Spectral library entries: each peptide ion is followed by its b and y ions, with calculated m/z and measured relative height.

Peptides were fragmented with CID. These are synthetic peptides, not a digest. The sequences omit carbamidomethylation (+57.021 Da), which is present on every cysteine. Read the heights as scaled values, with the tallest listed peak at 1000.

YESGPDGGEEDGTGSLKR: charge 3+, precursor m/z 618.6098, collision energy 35
175.12;1 y1,
280.68;1 y5 2+,
293.11;129 b2,
303.21;2 y2,
331.20;1 y6 2+,
359.71;17 y7 2+,
380.15;19 b3,
416.30;1 y3,
417.23;5 y8 2+,
437.17;7 b4,
481.75;4 y9 2+,
503.33;2 y4,
534.22;1 b5,
560.35;6 y5,
574.78;8 y11 2+,
603.29;41 y12 2+,
649.25;9 b6,
660.80;10 y13 2+,
661.40;4 y6,
706.27;2 b7,
709.33;89 y14 2+,
718.42;9 y7,
737.84;117 y15 2+,
763.29;5 b8,
781.36;1000 y16 2+,
833.45;3 y8,
840.36;1 b17 2+,
845.88;44 y17 2+,
892.33;1 b9,
962.49;1 y9,
1021.37;1 b10,
1091.53;1 y10,
1136.40;3 b11,
1193.42;1 b12,
1205.58;3 y12,
1320.60;1 y13,
1551.61;1 b16

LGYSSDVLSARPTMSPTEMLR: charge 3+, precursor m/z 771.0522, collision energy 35
288.20;29 y2,
325.17;13 y5 2+,
334.18;38 b3,
417.21;31 y7 2+,
419.24;13 y3,
421.21;66 b4,
508.24;33 b5,
548.29;33 y4,
575.30;326 b11 2+,
581.78;160 y10 2+,
623.27;106 b6,
649.33;22 y5,
659.83;384 y11 2+,
674.35;64 b13 2+,
695.35;359 y12 2+,
722.34;229 b7,
738.87;925 y13 2+,
739.87;195 b14 2+,
746.39;132 y6,
795.41;972 y14 2+,
831.91;7 b16 2+,
833.42;76 y7,
835.42;142 b8,
844.94;414 y15 2+,
882.44;29 b17 2+,
902.46;407 y16 2+,
922.45;48 b9,
945.97;755 y17 2+,
946.96;265 b18 2+,
964.46;65 y8,
989.49;1000 y18 2+,
993.49;46 b10,
1012.48;12 b19 2+,
1065.51;18 y9,
1069.02;46 b20 2+,
1071.02;402 y19 2+,
1099.53;526 y20 2+,
1149.59;84 b11,
1162.56;311 y10,
1347.69;22 b13,
1389.70;4 y12,
1565.76;14 b15,
1589.81;3 y14

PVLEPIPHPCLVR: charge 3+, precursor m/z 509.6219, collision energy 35
175.12;9 y1,
194.14;40 y3 2+,
197.13;132 b2,
274.15;4 y4 2+,
274.19;4 y2,
310.21;81 b3,
322.68;50 y5 2+,
387.27;4 y3,
391.21;13 y6 2+,
439.26;312 b4,
439.74;312 y7 2+,
442.26;41 b8 2+,
490.78;43 b9 2+,
496.28;12 y8 2+,
536.31;8 b5,
544.81;382 y9 2+,
547.30;12 y4,
609.33;59 y10 2+,
627.34;7 b11 2+,
644.35;119 y5,
649.39;24 b6,
665.87;1000 y11 2+,
676.87;6 b12 2+,
715.40;61 y12 2+,
746.44;7 b7,
781.41;8 y6,
878.47;148 y7,
883.50;13 b8,
991.55;3 y8,
1088.60;21 y9,
1217.65;1 y10

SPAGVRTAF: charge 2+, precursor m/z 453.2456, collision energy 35
166.09;276 y1,
185.09;363 b2,
237.12;43 y2,
247.64;1 y4 2+,
256.13;415 b3,
297.17;6 y5 2+,
313.15;121 b4,
335.19;52 b7 2+,
338.17;48 y3,
361.20;416 y7 2+,
370.71;684 b8 2+,
409.73;984 y8 2+,
412.22;221 b5,
494.27;458 y4,
568.32;113 b6,
593.34;299 y5,
650.36;1000 y6,
669.37;73 b7,
721.40;869 y7,
740.40;485 b8,
818.45;11 y8

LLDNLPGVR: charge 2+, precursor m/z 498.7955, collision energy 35
175.12;24 y1,
214.63;1 y4 2+,
227.18;147 b2,
271.18;1 y5 2+,
274.19;6 y2,
328.20;1 y6 2+,
331.21;28 y3,
342.20;75 b3,
385.71;11 y7 2+,
428.26;1000 y4,
442.25;55 y8 2+,
456.25;96 b4,
541.35;146 y5,
569.33;324 b5,
655.39;121 y6,
666.38;11 b6,
723.40;3 b7,
770.42;706 y7,
822.47;28 b8,
883.50;29 y8

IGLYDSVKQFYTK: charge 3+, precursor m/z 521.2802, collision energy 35
171.11;22 b2,
248.16;3 y2,
284.20;11 b3,
343.68;2 y5 2+,
407.73;6 y6 2+,
411.22;6 y3,
447.26;4 b4,
457.26;7 y7 2+,
500.78;48 y8 2+,
558.29;29 y9 2+,
558.29;29 y4,
562.29;13 b5,
639.82;179 y10 2+,
649.32;1 b6,
657.84;1 b11 2+,
686.35;9 y5,
696.36;416 y11 2+,
708.36;5 b12 2+,
724.87;1000 y12 2+,
748.39;3 b7,
814.45;17 y6,
876.48;2 b8,
913.51;1 y7,
1004.54;1 b9,
1115.57;1 y9,
1151.61;1 b10

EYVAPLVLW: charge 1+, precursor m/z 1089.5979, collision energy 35
318.18;3 y2,
392.18;13 b3,
417.25;8 y3,
463.22;26 b4,
530.33;4 y4,
560.27;7 b5,
627.39;528 y5,
673.36;139 b6,
698.42;192 y6,
772.42;722 b7,
797.49;31 y7,
885.51;1000 b8,
960.56;3 y8

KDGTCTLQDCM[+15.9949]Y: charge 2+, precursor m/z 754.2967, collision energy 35
244.13;23 b2,
301.15;11 b3,
329.12;152 y2,
332.14;17 b6 2+,
402.20;24 b4,
489.15;172 y3,
510.23;27 b9 2+,
562.23;116 b5,
590.24;67 b10 2+,
604.17;306 y4,
663.28;1000 b6,
663.76;1000 b11 2+,
732.23;446 y5,
776.36;437 b7,
845.32;176 y6,
904.42;557 b8,
946.36;124 y7,
1019.45;276 b9,
1106.40;71 y8,
1179.48;173 b10,
1207.44;11 y9,
1264.46;41 y10,
1326.51;8 b11,
1379.49;10 y11

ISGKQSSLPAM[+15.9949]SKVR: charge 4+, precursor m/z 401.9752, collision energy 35
175.12;7 y1,
201.12;29 b2,
236.47;1 y6 3+,
245.16;1 y4 2+,
257.65;1 b5 2+,
258.14;1 b3,
268.82;59 y7 3+,
274.19;6 y2,
301.17;3 b6 2+,
306.51;5 y8 3+,
318.68;15 y5 2+,
335.52;16 y9 3+,
344.68;17 b7 2+,
354.20;23 y6 2+,
364.53;3 y10 3+,
386.24;23 b4,
402.72;1 y7 2+,
407.22;2 y11 3+,
444.57;2 b13 3+,
449.92;10 y12 3+,
459.27;36 y8 2+,
468.93;430 y13 3+,
489.31;20 y4,
497.94;1000 y14 3+,
502.78;23 y9 2+,
514.30;4 b5,
546.30;23 y10 2+,
601.33;11 b6,
602.31;5 b12 2+,
610.33;23 y11 2+,
636.35;14 y5,
666.35;1 b13 2+,
674.37;1 y12 2+,
688.36;27 b7,
707.39;8 y6,
715.89;1 b14 2+,
801.45;7 b8,
804.44;3 y7,
1004.56;1 y9